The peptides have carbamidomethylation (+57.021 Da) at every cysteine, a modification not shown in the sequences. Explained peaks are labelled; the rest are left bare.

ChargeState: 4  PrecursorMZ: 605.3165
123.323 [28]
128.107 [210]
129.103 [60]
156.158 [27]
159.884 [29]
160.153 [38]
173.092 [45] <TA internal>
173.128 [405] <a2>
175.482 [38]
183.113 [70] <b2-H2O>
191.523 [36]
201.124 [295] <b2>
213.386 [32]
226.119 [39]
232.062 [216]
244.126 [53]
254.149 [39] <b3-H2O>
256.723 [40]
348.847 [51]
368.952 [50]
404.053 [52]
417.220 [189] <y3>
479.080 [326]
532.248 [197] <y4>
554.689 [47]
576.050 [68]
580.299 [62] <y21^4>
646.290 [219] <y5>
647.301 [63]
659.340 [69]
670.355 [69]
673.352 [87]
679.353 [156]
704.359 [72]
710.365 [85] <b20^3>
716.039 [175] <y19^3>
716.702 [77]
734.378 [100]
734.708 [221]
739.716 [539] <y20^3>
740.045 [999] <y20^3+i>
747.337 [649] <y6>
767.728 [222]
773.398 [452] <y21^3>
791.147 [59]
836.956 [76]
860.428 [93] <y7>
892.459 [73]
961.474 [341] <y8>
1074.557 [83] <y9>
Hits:
1) VTAEDKGTGNKNKITITNDQNR via the M+1 peak [fairly high, 90%]
Chemical formula: C98H169N33O38; Source protein: Endoplasmic reticulum chaperone BiP (HSPA5, P11021); Location: 511-532; Organism: Homo sapiens; Precursor neutral mass: 2417.237 Da (M+1 peak); Order not fixed by the main ion series: E4-K13, N21-R22

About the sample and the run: The biological source of the sample is Homo sapiens. The digesting enzyme was trypsin. Fragmentation technique: HCD.